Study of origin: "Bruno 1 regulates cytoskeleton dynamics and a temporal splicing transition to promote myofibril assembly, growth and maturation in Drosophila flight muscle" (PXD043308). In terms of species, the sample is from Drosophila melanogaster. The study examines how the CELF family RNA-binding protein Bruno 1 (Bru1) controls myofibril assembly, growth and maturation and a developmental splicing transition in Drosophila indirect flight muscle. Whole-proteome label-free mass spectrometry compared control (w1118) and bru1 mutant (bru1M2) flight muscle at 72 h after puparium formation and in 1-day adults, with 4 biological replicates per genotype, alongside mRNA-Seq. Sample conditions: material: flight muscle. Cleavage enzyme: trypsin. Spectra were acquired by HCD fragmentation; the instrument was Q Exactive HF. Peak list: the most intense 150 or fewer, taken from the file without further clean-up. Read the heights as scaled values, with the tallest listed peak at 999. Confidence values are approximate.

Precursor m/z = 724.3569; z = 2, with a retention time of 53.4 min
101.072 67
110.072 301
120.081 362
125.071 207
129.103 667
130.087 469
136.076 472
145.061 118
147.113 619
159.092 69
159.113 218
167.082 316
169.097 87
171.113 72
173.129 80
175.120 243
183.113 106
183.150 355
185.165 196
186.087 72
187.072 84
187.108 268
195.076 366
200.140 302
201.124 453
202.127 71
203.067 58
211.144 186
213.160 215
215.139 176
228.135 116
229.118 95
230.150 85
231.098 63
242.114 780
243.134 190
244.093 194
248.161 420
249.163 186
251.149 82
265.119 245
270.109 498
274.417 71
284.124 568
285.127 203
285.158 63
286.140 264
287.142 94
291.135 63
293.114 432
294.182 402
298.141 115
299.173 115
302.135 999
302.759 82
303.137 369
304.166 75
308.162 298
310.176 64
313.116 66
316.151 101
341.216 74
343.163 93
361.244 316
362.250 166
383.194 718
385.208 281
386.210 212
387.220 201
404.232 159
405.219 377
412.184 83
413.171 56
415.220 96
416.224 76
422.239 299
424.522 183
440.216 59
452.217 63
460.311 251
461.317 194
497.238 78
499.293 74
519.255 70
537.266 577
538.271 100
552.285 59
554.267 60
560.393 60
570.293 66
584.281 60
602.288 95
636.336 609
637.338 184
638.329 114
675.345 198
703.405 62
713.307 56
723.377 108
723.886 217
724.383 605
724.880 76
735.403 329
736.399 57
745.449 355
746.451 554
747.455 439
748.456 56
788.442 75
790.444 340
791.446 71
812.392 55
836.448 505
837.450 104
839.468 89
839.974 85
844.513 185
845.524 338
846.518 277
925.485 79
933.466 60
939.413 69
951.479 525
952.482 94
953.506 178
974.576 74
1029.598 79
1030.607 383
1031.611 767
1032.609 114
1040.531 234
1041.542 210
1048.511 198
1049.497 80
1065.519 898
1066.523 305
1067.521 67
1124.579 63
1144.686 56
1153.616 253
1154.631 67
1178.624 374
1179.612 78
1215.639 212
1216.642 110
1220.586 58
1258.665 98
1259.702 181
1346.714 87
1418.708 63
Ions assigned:
* 101.072 = imm(Q)
* 120.081 = imm(F)
* 129.103 = y1-H2O
* 130.087 = y1-NH3
* 145.061 = a1
* 147.113 = y1
* 242.114 = a2
* 270.109 = b2
* 294.182 = y2
* 298.141 = internal DTV-H2O
* 316.151 = internal DTV
* 343.163 = internal LND
* 383.194 = b3
* 404.232 = y3-H2O
* 405.219 = y3-NH3
* 415.220 = internal DTVV
* 422.239 = y3
* 440.216 = internal PLND
* 497.238 = b4
* 519.255 = y4-H2O
* 537.266 = y4
* 538.271 = y4 13C
* 636.336 = y5
* 637.338 = y5 13C
* 638.329 = y11++
* 713.307 = b6
* 735.403 = y6
* 836.448 = y7
* 837.450 = y7 13C
* 933.466 = y8-H2O
* 951.479 = y8
* 952.482 = y8 13C
* 1065.519 = y9
* 1066.523 = y9 13C
* 1067.521 = y9 13C2
Shortlist:
- [Carbamidomethyl]-DPLNDTVVDQFK: medium
- D[Carbamidomethyl]PLNDTVVDQFK: very low
The doubt is over which residue is modified.